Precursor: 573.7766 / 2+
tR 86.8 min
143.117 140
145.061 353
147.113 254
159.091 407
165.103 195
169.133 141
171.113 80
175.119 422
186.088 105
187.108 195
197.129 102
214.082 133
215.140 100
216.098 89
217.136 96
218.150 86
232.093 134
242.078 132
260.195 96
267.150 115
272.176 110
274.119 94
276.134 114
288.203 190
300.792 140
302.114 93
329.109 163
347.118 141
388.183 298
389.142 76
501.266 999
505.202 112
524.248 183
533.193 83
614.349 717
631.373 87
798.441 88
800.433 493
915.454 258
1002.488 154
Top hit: SGSDWILN(-17.03)GSK
Confidence: 70%
Other possibilities: none close
Precursor neutral mass: 1145.539 Da
Marked peaks: 501.266: y5 | 614.349: y6 | 800.433: y7 | 159.091: W immonium | 145.061: b2 | 388.183: y4 | 915.454: y8 | 147.113: y1 | 329.109: b4-H2O | 1002.488: y9 | 347.118: b4 | 232.093: b3 | 214.082: b3-H2O | 242.078: internal N(-17.03)GS | 505.202: a5 | 274.119: internal DW-CO | 302.114: internal DW | 533.193: b5 | 389.142: internal SDW

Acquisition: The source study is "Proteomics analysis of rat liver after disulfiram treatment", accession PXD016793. The material is from Rattus norvegicus. Experimental condition: strain: Sprague-Dawley; material: liver; treatment: none (standard diet alone); dose: 0 mg/kg body weight; medium: standard diet; time: 12 weeks. The protein sample was treated with trypsin for digestion. Fragmentation: HCD; instrument: Q Exactive.